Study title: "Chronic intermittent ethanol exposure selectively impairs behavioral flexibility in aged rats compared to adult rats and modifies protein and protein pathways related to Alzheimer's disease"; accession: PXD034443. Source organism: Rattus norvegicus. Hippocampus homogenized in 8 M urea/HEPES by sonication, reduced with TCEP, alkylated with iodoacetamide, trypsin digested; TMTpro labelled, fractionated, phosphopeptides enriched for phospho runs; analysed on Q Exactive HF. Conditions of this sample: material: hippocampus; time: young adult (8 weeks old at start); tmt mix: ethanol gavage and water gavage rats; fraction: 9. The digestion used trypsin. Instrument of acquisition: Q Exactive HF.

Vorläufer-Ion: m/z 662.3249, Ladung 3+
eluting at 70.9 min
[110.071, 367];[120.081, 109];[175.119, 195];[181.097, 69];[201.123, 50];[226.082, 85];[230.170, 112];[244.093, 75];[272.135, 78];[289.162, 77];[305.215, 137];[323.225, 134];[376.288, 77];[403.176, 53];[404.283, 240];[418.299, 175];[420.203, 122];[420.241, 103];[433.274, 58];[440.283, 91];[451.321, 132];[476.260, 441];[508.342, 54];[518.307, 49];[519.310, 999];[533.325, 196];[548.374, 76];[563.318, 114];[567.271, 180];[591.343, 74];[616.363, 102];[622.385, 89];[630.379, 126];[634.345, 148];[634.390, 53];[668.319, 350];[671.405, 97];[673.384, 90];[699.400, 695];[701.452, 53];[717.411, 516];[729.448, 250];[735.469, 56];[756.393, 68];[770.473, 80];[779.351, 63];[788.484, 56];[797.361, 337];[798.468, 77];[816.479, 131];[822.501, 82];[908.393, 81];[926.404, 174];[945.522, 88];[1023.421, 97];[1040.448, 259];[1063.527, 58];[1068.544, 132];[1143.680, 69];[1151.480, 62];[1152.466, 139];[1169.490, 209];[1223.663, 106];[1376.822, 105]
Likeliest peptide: (+304.21)-VDPTVENEETFMNR
How sure: 99%
PTMs: a TMTpro tag on the N-terminus | Calculated mass: 1983.9532 Da | Mass error: -0.2 ppm | Protein match: Mortality factor 4-like protein 1 (Morf4l1, Q6AYU1) | Protein positions: 140-153 | Observed mass: 1983.953 Da | Residues whose order the peaks leave open: none
Peak annotations: immonium F (120.08); y1 (175.12); TV internal (201.12); EN-H2O internal (226.08); EN internal (244.09); y2-NH3 (272.14); y2 (289.16); cleaved tag (305.22); a1 (376.29); y3-NH3 (403.18); b1 (404.28); y3 (420.20); b2 (519.31); y4 (567.27); b3 (616.36); y5 (668.32); b4-H2O (699.40); b4 (717.41); y6-H2O (779.35); a5 (788.48); y6 (797.36); b5-H2O (798.47); b5 (816.48); y7-H2O (908.39); y7 (926.40); b6 (945.52); y8-NH3 (1023.42); y8 (1040.45); y9-H2O (1151.48); y9-NH3 (1152.47); y9 (1169.49)